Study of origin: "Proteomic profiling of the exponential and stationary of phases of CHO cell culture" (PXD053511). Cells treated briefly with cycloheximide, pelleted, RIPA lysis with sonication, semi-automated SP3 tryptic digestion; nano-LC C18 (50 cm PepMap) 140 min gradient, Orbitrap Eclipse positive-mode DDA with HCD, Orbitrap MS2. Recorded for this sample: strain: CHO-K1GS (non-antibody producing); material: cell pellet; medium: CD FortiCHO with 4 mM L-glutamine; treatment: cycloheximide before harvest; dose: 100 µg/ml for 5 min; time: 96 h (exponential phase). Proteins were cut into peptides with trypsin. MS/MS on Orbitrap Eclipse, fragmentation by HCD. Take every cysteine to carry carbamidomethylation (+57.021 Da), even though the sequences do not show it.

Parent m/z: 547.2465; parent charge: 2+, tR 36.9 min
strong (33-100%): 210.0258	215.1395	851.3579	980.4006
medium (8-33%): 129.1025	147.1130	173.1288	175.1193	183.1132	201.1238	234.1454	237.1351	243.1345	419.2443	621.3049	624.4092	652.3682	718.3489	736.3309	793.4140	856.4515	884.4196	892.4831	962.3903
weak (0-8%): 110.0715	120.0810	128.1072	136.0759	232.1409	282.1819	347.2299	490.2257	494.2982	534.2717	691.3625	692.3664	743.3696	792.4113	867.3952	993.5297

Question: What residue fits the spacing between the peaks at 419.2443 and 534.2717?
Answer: They sit 115.0274 apart, and that matches aspartate (D) (residue mass 115.0269).

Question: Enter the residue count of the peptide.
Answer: 9 residues long.

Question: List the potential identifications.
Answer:
- IEDDSDMIR - 99%

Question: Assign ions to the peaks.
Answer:
* 175.1193 = y1
* 215.1395 = a2
* 243.1345 = b2
* 419.2443 = y3
* 534.2717 = y4
* 621.3049 = y5
* 736.3309 = y6
* 851.3579 = y7
* 962.3903 = y8-H2O
* 980.4006 = y8

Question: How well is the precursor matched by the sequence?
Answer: +2.5 ppm, based on a calculated m/z of 547.2451.